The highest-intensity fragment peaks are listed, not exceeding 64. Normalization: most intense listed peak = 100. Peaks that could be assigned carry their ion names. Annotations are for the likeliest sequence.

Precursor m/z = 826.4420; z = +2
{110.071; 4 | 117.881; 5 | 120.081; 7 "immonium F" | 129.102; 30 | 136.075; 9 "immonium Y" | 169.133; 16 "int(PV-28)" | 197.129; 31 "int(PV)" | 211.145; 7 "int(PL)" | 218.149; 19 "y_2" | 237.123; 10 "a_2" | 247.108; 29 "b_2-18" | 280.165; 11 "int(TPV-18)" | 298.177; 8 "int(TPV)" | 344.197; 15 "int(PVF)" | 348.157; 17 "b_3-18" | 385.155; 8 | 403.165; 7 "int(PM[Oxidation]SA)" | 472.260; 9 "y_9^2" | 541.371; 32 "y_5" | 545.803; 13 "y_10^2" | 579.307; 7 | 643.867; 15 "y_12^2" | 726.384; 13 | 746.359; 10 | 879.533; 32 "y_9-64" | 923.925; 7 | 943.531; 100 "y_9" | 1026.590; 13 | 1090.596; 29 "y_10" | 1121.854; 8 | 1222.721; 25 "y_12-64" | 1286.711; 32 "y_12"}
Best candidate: YTTPVFPM[Oxidation]SAPLIKA
ID confidence: highly likely, 90%
PTMs: oxidation on M8 | Molecular formula: C78H122N16O21S | Monoisotopic mass: 1650.8691 Da | Precursor error: +0.2 ppm | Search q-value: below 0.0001 | Protein: Rhoptry neck protein 2 (RON2, B6KV60) | Organism: Toxoplasma gondii | Precursor neutral mass: 1650.869 Da

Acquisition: Material from Toxoplasma gondii ME49 was analysed. Sample details: strain: ME49; extract: in-gel tryptic digest. The peptides result from digestion with trypsin. Measured on Orbitrap Eclipse.